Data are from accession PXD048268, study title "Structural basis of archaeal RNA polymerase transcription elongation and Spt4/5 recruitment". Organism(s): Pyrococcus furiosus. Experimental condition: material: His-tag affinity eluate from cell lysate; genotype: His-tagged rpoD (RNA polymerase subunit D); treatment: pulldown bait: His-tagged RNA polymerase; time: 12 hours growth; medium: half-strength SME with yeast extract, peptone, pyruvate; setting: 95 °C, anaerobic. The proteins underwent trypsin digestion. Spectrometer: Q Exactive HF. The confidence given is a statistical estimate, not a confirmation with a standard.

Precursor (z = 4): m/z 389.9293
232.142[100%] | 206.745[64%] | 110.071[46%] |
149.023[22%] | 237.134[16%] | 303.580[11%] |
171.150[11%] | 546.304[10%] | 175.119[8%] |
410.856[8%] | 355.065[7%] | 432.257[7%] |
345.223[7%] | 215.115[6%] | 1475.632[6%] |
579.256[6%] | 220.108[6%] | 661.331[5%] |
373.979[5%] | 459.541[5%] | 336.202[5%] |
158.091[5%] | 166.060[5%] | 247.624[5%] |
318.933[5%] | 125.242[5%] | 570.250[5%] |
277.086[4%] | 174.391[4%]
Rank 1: VVHM(+15.99)EM(+15.99)HDNSIGR
Match probability: 95%
Elemental formula: C62H101N21O22S2
Monoisotopic mass: 1555.6871 Da
Matched intensity: 58%
Backbone bonds with an ion: 7 of 12
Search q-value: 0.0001
Protein match: Peroxiredoxin (PFDSM3638_03585, A0A5C0XQA1)
Observed mass: 1555.688 Da
Order taken from the database: V1-H3, M4-H7
Fragment annotation: {"y1": 175.119, "y2": 232.142, "y3": 345.223, "y4": 432.257, "y5": 546.304, "y6": 661.331, "b3": 336.202, "y1-NH3": 158.091, "y2-NH3": 215.115, "a2": 171.150, "internal VH": 237.134, "internal M(+15.99)E": 277.086, "immonium H": 110.071}